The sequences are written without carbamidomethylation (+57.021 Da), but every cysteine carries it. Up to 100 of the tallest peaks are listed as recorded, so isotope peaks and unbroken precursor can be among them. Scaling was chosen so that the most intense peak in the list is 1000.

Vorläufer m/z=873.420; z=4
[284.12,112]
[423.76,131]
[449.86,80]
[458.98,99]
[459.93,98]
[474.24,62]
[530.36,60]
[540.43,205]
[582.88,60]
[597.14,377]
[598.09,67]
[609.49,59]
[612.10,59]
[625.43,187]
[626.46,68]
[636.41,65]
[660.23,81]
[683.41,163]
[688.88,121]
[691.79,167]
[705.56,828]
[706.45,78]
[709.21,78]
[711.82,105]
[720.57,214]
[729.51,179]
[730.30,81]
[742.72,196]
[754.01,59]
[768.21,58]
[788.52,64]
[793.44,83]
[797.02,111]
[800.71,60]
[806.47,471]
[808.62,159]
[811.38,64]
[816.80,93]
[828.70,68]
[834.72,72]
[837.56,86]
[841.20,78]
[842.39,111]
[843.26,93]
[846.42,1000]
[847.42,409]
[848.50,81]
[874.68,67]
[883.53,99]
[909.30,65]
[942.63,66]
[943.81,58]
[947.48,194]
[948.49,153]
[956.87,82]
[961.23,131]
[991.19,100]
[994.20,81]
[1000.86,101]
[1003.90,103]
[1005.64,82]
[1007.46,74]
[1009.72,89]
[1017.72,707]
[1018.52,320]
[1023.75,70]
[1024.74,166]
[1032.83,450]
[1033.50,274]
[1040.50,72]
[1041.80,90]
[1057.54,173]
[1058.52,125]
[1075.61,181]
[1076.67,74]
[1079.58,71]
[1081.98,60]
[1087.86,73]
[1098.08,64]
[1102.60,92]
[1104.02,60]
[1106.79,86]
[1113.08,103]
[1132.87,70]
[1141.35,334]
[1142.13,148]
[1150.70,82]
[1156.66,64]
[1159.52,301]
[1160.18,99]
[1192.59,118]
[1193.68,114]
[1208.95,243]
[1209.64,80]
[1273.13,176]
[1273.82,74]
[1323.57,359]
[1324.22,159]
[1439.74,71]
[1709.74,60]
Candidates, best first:
#1 RPPGVHNSAYIGCPSDPDLPADVQTPSSTELGR, 0.99
Molecular formula: C148H232N44O52S | Calculated mass: 3489.6583 Da | Bond coverage: 12 of 32 | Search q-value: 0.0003 | Measured neutral mass: 3489.651 Da | Order not fixed by the main ion series: R1-A9, S15-D18, P20-D22, P26-R33
Matched peaks: y8 846.42 | y9 947.48 | y10 1075.61 | y14++ 729.51 | y20++ 1041.80 | b9++ 458.98 | b10 1079.58 | b10++ 540.43 | b11 1192.59 | b11++ 597.14 | b12++ 625.43 | b13++ 705.56 | b14++ 754.01 | b18++ 961.23 | b19++ 1017.72 | b22++ 1159.52 | b23++ 1208.95 | b23+++ 806.47 | y11-H2O 1156.66 | y14-H2O 1439.74 | y25++ or b25++ 1323.57 | y8 iso1 847.42 | y10 iso1 1076.67

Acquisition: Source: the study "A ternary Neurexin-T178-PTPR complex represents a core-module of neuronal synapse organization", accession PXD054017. Species listed for the study: Mus musculus and Rattus norvegicus. Conditions of this sample: material: brain membrane fraction; treatment: affinity purification with anti-NRX1A; method: Orbitrap Elite, CID top10. Digestion of the proteins employed trypsin. Fragmentation type: CID. Fragment m/z values are accurate only to about 0.5.